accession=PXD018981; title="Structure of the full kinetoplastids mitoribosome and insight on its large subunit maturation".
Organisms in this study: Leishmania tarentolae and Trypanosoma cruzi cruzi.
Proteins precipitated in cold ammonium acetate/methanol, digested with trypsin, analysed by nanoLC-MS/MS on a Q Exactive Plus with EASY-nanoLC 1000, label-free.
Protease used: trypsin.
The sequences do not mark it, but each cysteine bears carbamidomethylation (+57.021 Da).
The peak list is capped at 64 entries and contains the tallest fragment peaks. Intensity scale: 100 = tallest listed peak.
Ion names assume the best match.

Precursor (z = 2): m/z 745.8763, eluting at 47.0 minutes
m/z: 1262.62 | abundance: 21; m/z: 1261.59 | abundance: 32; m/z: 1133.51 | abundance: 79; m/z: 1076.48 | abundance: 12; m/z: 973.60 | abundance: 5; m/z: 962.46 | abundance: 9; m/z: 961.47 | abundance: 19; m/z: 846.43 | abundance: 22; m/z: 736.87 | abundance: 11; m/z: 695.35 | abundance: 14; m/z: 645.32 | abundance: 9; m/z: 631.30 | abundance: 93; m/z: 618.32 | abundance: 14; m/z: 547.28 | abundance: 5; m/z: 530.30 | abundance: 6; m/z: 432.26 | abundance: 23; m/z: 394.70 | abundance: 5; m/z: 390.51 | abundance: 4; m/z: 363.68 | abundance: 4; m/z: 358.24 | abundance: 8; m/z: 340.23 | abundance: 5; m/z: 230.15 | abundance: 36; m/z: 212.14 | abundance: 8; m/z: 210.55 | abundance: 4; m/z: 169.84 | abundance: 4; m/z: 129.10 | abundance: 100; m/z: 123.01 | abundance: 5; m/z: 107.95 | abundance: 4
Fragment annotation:
y4 432.26
y5 547.28
y6 618.32
y8 846.43
y9 961.47
y10 1076.48
y11 1133.51
y12 1261.59
y12(2+) 631.30
y13(2+) 695.35
b2 230.15
b3 358.24
b5 530.30
b6 645.32
b2-H2O 212.14
b3-H2O 340.23
prec-H2O(2+) 736.87
Best match: TKKGDDVEADLSGR - 0.99
Modifications: none | Elemental formula: C60H103N19O25 | Bonds covered: 9 of 13 | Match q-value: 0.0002 | Stretches of unproven order: V7-E8, L11-R14